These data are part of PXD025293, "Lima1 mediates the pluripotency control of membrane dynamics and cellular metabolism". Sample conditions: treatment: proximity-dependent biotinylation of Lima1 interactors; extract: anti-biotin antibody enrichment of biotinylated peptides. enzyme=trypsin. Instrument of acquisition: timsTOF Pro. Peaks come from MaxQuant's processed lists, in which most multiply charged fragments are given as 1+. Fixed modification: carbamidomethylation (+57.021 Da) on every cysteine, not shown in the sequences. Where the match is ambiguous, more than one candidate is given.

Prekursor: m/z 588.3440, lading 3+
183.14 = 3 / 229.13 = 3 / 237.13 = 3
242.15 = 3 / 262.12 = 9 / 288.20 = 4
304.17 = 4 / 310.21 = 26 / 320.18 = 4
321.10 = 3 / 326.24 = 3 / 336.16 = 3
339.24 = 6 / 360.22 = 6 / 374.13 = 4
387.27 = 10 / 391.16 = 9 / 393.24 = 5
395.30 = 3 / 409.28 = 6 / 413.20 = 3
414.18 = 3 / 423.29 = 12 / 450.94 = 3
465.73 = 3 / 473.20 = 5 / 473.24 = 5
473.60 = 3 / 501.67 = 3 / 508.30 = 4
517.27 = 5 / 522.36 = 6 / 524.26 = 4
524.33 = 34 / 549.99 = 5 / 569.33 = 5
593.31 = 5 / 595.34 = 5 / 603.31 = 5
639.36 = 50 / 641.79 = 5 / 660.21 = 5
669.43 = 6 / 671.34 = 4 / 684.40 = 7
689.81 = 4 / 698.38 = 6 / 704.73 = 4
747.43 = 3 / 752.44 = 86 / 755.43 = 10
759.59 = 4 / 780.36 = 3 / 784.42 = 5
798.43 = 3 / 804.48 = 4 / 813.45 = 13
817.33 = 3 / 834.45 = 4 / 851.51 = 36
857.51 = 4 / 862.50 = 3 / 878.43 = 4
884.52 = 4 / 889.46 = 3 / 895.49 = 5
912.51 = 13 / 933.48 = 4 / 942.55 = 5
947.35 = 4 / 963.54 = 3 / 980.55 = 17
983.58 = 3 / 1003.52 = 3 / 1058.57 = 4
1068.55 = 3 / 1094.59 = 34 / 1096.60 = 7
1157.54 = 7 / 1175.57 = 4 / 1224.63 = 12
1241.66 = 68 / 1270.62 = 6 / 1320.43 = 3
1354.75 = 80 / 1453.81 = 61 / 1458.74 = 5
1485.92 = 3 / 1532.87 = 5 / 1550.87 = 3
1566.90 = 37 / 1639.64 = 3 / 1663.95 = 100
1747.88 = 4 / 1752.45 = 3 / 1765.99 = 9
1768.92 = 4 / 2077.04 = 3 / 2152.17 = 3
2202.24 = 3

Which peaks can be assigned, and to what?
  288.20 y2 +LR
  387.27 y3 +V
  524.33 y4 +H
  639.36 y5 +D
  320.18 y5(2+)
  752.44 y6 +L
  851.51 y7 +V
  980.55 y8 +E
  1094.59 y9 +N
  1241.66 y10 +F
  1354.75 y11 +L
  1453.81 y12 +V
  1566.90 y13 +L
  1663.95 y14 +P
  310.21 b3 +VPL
  409.28 b4 +V
  522.36 b5 +L
  669.43 b6 +F
  912.51 b8 +NE
  1224.63 y10-NH3
  895.49 b8-NH3
  884.52 a8
  237.13 int HV
  262.12 int FN
  326.24 int LVL
  391.16 int FNE
  423.29 int PLVL
  684.40 int PLVLFN

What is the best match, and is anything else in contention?
VPLVLFNEVLDHVLR
Reliability: 99%
Alternatives: nothing close

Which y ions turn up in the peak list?
y2, y3, y4, y5, y6, y7, y8, y9, y10, y11, y12, y13 and y14.

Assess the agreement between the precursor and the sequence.
The expected m/z is 588.3453, making the error -2.2 ppm.